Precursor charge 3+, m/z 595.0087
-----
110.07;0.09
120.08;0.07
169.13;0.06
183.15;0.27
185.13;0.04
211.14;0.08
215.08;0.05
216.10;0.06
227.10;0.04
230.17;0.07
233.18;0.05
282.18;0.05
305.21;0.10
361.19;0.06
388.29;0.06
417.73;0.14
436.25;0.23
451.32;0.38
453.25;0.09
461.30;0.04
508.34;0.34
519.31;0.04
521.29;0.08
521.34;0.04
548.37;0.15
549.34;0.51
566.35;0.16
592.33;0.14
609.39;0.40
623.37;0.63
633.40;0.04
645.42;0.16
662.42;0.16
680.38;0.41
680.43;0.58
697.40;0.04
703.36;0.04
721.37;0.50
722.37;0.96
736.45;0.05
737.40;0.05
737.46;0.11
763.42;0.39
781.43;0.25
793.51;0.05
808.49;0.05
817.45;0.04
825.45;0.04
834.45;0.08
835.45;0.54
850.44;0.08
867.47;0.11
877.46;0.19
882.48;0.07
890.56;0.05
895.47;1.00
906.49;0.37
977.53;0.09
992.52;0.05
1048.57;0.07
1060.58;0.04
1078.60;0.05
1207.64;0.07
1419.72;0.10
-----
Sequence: [TMTpro]-SEAELAAALGDK[TMTpro] 99%
Formula: C65[13C]14H133N15[15N]4O26
Error: +1.3 ppm
Explained intensity: 19%
Bond coverage: 8 of 11
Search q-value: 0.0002
Source protein: Lamin B2 (Lmnb2, D3ZLC1)
Precursor neutral mass: 1782.004 Da
Order not shown by the fragments: S1-E2
Labelled peaks: 623.37 y3, 721.37 b4, 451.32 y1, 566.35 y2, 592.33 b3, 305.21 whole tag, 834.45 b5, 521.29 b2, 736.45 y4, 703.36 b4-18

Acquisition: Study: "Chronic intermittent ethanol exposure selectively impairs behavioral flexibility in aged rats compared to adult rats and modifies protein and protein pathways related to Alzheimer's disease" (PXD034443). Sample species: Rattus norvegicus. Conditions of this sample: material: hippocampus; time: aged (70 weeks old at start); tmt mix: ethanol gavage and water gavage rats; fraction: 20. The sample was digested using trypsin. Instrument | Q Exactive HF.